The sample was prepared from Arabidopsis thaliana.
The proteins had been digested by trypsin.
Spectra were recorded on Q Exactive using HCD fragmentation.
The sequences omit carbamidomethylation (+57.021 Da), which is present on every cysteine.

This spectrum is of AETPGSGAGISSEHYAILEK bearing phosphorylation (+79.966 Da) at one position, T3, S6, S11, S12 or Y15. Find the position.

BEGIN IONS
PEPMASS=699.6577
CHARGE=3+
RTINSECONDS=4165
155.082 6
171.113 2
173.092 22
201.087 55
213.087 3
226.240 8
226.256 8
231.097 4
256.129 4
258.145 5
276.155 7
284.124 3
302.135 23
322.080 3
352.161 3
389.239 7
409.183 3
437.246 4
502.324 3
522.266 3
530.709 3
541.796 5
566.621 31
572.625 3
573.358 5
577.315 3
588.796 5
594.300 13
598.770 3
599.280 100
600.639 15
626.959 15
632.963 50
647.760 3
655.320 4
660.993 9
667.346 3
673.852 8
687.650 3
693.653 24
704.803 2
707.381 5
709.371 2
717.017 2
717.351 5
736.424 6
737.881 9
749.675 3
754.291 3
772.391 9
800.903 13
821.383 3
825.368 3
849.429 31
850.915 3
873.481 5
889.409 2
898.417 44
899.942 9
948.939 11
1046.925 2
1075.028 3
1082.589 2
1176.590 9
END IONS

S6, not T3, is consistent with b3 at 302.135, y15++ at 821.383 and y17++ at 898.417. Putting the modification on S6 matches y12++ at 673.852, y14++ at 737.881 and y10 at 1176.590; putting it on S11 does not. What is seen for y12++ at 673.852, y14++ at 737.881 and y10 at 1176.590 fits S6 and does not fit S12. Site: S6. Peptide: AETPGS[Phospho]GAGISSEHYAILEK.

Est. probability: 99%
Peaks accounted for:
  155.082 int(PG)
  171.113 int(GI)
  173.092 a2
  201.087 b2
  213.087 int(ET-H2O)
  231.097 int(ET)
  256.129 int(TPG)
  258.145 y2-H2O
  276.155 y2
  284.124 b3-H2O
  302.135 b3
  322.080 int(PGS[Phospho])
  389.239 y3
  437.246 y7++
  502.324 y4
  573.358 y5
  588.796 y10++
  599.280 y17+++
  632.963 y18+++
  673.852 y12++
  693.653 p-H2O+++
  709.371 y13++
  736.424 y6
  737.881 y14++
  772.391 y15-H3PO4++
  800.903 y16-H3PO4++
  821.383 y15++
  849.429 y17-H3PO4++
  873.481 y7
  889.409 y17-H2O++
  898.417 y17++
  948.939 y18++
  1176.590 y10